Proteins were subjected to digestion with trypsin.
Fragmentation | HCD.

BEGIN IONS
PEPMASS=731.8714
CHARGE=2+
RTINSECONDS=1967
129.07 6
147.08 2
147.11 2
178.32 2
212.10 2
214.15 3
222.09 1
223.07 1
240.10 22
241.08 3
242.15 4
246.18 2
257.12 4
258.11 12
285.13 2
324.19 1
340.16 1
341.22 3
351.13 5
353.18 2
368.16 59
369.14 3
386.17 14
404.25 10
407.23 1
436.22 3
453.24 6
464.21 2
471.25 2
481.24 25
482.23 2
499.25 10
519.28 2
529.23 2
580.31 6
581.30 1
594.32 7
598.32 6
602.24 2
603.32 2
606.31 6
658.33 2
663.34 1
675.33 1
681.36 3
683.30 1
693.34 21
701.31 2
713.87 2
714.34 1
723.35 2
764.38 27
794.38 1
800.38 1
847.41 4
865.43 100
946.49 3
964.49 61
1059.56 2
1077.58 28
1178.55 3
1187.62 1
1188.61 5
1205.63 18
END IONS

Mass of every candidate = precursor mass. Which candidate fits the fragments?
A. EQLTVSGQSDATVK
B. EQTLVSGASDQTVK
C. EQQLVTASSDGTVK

The answer is C.

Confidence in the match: 99%
Fragment matches:
865.43 → y9
964.49 → y10
368.16 → b3-H2O
1077.58 → y11
764.38 → y8
481.24 → b4-H2O
240.10 → b2-H2O
693.34 → y7
1205.63 → y12
386.17 → b3
258.11 → b2
404.25 → y4
499.25 → b4
594.32 → y12-H2O++
606.31 → y6
598.32 → b5
580.31 → b5-H2O
1188.61 → y12-NH3
257.12 → int QQ
242.15 → int QL
847.41 → y9-H2O
946.49 → y10-H2O
341.22 → int QLV
681.36 → b6-H2O
369.14 → b3-NH3
214.15 → int QL-CO
241.08 → b2-NH3
519.28 → y5
246.18 → y2
147.11 → y1
1059.56 → y11-H2O
471.25 → a4
603.32 → y12++
675.33 → y7-H2O
581.30 → b5-NH3
1187.62 → y12-H2O